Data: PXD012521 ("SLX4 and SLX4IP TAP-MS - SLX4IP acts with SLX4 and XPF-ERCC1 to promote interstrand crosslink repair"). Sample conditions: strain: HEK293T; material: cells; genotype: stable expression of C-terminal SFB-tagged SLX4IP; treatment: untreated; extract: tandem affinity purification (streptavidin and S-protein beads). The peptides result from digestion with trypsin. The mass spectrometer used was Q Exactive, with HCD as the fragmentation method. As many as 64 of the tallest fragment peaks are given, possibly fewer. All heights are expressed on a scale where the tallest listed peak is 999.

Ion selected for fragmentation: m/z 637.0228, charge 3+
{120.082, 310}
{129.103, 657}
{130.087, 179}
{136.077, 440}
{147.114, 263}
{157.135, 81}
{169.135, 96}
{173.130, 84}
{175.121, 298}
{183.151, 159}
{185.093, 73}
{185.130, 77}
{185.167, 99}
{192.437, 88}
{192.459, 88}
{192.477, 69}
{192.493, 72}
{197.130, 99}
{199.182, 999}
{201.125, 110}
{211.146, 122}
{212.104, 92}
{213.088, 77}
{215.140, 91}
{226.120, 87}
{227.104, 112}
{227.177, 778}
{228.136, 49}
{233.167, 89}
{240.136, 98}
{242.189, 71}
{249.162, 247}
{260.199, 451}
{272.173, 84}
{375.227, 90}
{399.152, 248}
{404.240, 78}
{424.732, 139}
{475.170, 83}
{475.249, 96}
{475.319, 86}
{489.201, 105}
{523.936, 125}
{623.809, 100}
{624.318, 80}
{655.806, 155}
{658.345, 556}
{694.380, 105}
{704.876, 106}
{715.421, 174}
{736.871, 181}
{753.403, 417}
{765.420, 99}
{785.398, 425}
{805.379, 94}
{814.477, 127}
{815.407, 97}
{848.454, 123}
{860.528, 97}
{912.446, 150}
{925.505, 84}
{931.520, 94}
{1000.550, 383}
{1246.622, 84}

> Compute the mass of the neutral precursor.
Result 1908.047 Da; calc: (m/z − 1.00728) × 3.

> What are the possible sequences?
IILPPEKELAM(+15.99)PGEDLK - 0.99

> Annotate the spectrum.
147.114 y1; 260.199 y2; 375.227 y3; 658.345 y6; 805.379 y7; 736.871 y13^2; 785.398 y14^2; 523.936 y14^3; 227.177 b2; 129.103 y1-18; 130.087 y1-17; 242.189 y2-18; 925.505 y9-64; 704.876 y13-64^2; 753.403 y14-64^2; 694.380 b13-18^2; 199.182 a2; 399.152 internal-PGED